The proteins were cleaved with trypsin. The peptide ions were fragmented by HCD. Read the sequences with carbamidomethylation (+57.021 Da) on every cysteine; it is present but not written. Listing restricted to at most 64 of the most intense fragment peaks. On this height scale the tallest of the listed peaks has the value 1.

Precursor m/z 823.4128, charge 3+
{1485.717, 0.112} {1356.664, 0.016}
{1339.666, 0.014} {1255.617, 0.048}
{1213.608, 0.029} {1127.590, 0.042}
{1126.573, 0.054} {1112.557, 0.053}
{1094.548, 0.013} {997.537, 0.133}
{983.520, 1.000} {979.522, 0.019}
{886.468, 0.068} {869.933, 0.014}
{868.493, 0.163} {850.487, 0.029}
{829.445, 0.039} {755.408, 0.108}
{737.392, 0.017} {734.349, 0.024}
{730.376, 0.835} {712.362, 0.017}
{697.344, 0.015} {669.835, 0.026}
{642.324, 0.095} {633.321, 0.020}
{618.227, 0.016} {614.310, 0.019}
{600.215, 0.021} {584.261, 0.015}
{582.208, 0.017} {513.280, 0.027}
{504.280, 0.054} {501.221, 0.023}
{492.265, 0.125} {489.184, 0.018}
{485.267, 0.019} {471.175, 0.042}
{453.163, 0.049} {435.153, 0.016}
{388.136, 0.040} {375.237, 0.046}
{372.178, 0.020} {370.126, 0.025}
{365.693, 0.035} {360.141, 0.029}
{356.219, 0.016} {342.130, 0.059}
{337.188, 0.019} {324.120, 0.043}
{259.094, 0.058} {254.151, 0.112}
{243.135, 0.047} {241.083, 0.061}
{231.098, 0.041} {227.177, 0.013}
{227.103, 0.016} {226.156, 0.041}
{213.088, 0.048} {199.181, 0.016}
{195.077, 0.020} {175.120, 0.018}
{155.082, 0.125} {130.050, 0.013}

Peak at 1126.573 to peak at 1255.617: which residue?
The peaks are 129.044 apart, matching glutamate (E) with residue mass 129.043.

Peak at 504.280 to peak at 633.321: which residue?
Delta = 129.041; match: glutamate (E) (residue mass 129.043).

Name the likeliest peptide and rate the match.
- ERNLELLEEETEPGVPEESLR | near certain, 99%

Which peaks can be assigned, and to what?
155.082: internal-PG, 175.120: y1, 199.181: internal-LL-CO, 213.088: internal-ET-H2O, 227.103: internal-EP, 227.177: internal-LL, 231.098: internal-ET, 241.083: internal-EE-H2O, 243.135: internal-LE, 254.151: internal-PGV, 259.094: internal-EE, 342.130: internal-EET-H2O, 356.219: internal-LEL, 360.141: internal-EET, 365.693: y6^2, 370.126: internal-EEE-H2O, 372.178: internal-LEE, 375.237: y3, 388.136: internal-EEE, 489.184: internal-EEET, 492.265: y9^2, 501.221: internal-LEEE, 504.280: y4, 513.280: b4, 633.321: y5, 642.324: b5, 669.835: b11-H2O^2, 712.362: y6-H2O, 730.376: y6, 734.349: b12-H2O^2, 737.392: b6-H2O, 755.408: b6, 829.445: y7, 850.487: b7-H2O, 868.493: b7, 869.933: b15^2, 886.468: y8, 979.522: b8-H2O, 983.520: y9, 997.537: b8, 1094.548: y10-H2O, 1112.557: y10, 1126.573: b9, 1213.608: y11, 1255.617: b10, 1356.664: b11, 1485.717: b12

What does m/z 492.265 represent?
Peak m/z 492.265 -> y9^2: the last 9 residues (PGVPEESLR), charge 2+.